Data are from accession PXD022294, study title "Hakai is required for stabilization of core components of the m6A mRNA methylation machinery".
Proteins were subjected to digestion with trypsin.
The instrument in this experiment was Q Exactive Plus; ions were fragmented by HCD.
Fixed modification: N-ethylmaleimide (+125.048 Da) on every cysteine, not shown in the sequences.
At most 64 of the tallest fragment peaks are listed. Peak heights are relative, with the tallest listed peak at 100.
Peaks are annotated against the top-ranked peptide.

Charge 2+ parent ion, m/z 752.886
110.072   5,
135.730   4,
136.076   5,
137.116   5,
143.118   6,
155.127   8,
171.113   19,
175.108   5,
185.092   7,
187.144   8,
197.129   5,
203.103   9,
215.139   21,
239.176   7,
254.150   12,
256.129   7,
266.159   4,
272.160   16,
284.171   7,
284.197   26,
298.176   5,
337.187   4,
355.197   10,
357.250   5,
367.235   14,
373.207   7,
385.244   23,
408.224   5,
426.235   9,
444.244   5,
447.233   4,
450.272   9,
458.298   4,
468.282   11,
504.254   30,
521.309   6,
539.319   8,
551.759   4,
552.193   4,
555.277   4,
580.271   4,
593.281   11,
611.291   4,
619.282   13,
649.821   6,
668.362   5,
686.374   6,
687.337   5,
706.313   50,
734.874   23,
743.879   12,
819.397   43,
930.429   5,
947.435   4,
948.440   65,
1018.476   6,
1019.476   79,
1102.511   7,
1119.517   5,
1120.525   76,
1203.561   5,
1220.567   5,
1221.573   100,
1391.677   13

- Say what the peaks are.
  [(155.127, "y1+"), (284.171, "y2+"), (447.233, "y3+"), (504.254, "y4+"), (619.282, "y5+"), (706.313, "y6+"), (819.397, "y7+"), (948.440, "y8+"), (1019.476, "y9+"), (1120.525, "y10+"), (1221.573, "y11+"), (611.291, "y11++"), (1391.677, "y13+"), (171.113, "b2+"), (284.197, "b3+"), (385.244, "b4+"), (686.374, "b7+"), (137.116, "y1-H2O+"), (266.159, "y2-H2O+"), (930.429, "y8-H2O+"), (1102.511, "y10-H2O+"), (551.759, "y10-H2O++"), (1203.561, "y11-H2O+"), (687.337, "y13-H2O++"), (367.235, "b4-H2O+"), (468.282, "b5-H2O+"), (539.319, "b6-H2O+"), (668.362, "b7-H2O+"), (143.118, "a2+"), (357.250, "a4+"), (743.879, "parent-H2O++"), (175.108, "int. TT-CO"), (185.092, "int. TT-H2O"), (187.144, "int. IT-CO"), (197.129, "int. IT-H2O"), (203.103, "int. TT"), (215.139, "int. IT"), (254.150, "int. GIT-H2O"), (272.160, "int. GIT"), (373.207, "int. GITT"), (136.076, "imm. Y")]

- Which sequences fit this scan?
  LGITTAEISDGYEK[Label:13C(6)15N(2)] (almost certain)